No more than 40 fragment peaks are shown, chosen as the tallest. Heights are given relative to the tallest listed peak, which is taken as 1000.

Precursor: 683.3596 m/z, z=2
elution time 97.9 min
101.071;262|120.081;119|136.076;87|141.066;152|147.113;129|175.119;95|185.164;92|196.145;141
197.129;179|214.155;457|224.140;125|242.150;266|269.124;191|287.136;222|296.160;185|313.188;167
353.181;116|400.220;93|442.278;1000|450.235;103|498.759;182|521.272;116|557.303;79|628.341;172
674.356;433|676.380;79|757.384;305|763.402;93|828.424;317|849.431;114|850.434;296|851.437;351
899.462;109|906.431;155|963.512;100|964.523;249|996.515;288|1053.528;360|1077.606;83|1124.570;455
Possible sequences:
1) QLAGPAAEADPLGR - 99%
Elemental formula: C58H96N18O20; Cleavages seen: 10 of 13; Source protein: E3 ubiquitin-protein ligase RNF114 (RNF114, Q9Y508); Protein positions: 13-26; Measured neutral mass: 1364.705 Da; Residues the ladder does not order: Q1-L2, P11-G13
Marked peaks:
101.07,a1
175.12,y1
214.16,a2
224.14,b2-H2O
242.15,b2
296.16,b3-NH3
313.19,b3
353.18,b4-NH3
442.28,y4
450.24,y9²⁺
498.76,y10²⁺
521.27,b6-NH3
557.30,y5
628.34,y6
674.36,p-H2O²⁺
757.38,y7
828.42,y8
899.46,y9
906.43,b10-H2O
996.52,y10
1053.53,y11
1124.57,y12

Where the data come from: The sample was prepared from Homo sapiens. Sample details: material: colorectal tissue, microdissected cells (FFPE); clinical group: adenoma. Peptide fragmentation: HCD.